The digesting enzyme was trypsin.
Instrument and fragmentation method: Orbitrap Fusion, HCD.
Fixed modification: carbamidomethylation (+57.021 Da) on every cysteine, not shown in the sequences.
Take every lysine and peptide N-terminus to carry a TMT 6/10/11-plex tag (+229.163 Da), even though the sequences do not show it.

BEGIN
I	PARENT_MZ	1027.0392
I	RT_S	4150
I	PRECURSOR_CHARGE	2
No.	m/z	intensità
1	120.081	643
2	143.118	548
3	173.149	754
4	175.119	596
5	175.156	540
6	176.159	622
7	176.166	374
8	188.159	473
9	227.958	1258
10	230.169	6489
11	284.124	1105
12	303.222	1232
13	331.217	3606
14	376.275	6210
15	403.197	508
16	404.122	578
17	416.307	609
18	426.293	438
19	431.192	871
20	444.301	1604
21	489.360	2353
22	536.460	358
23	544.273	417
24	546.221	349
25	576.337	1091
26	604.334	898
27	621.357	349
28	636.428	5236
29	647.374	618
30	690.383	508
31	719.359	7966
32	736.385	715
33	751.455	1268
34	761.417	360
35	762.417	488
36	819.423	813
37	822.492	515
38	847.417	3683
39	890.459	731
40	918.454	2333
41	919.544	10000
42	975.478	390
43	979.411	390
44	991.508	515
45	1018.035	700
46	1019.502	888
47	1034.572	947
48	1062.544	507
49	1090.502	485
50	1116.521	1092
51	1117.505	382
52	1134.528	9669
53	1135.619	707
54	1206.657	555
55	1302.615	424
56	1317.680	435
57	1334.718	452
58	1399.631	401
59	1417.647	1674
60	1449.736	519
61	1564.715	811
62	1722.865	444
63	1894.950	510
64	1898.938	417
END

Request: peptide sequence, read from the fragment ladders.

With m/z 1027.0392 and charge 2+, the precursor has a neutral mass of 2052.064 Da.

y ladder, starting at 19.018 for water plus a proton, read from the C-terminus:
y1 376.275: +357.257 = K(+229.16)
y2 489.360: +113.085 = L/I
y3 636.428: +147.068 = F
y4 751.455: +115.027 = D
y5 822.492: +71.037 = A
y6 919.544: +97.052 = P
y7 1034.572: +115.028 = D
y8 1135.619: +101.047 = T
y9 1206.657: +71.038 = A
y10 1334.718: +128.061 = Q
y11 1449.736: +115.018 = D
y13 1722.865: +273.129 = a gap that could be C(+57.02) + L/I, or S + W
How far from the last y ion to MH+? 330.21 = T with the terminal +229.16

b ions in order from the N-terminus, measured from a proton (1.007):
b1 331.217: +330.210 = T with the terminal +229.16
b2 444.301: +113.084 = L/I
b3 604.334: +160.033 = C(+57.02)
b4 719.359: +115.025 = D
b5 847.417: +128.058 = Q
b6 918.454: +71.037 = A
b7 1019.502: +101.048 = T
b8 1134.528: +115.026 = D
b10 1302.615: +168.087 = a gap that could be A + P
b11 1417.647: +115.032 = D
b12 1564.715: +147.068 = F
Last b -> MH+ - H2O (whole peptide): 470.35 = a gap that could be K(+229.16) + L/I

This spectrum was matched to TLCDQATDPADFIK, which has a computed mass of 2052.060 Da. The ladders do not distinguish L from I.

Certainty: 99%
Interpreted peaks:
ion	m/z
imm F	120.081
whole tag	230.169
internal-DPA	284.124
a1	303.222
b1	331.217
y1	376.275
internal-CDQ	404.122
a2	416.307
b2-H2O	426.293
internal-PADF	431.192
b2	444.301
y2	489.360
internal-PADFI	544.273
a3	576.337
b3	604.334
y3	636.428
b4	719.359
y4	751.455
a5	819.423
y5	822.492
b5	847.417
a6	890.459
b6	918.454
y6	919.544
a7	991.508
prec-H2O^2	1018.035
b7	1019.502
y7	1034.572
b8-H2O	1116.521
b8-NH3	1117.505
b8	1134.528
y8	1135.619
y9	1206.657
b10	1302.615
y10-NH3	1317.680
y10	1334.718
b11-H2O	1399.631
b11	1417.647
y11	1449.736
b12	1564.715
y13	1722.865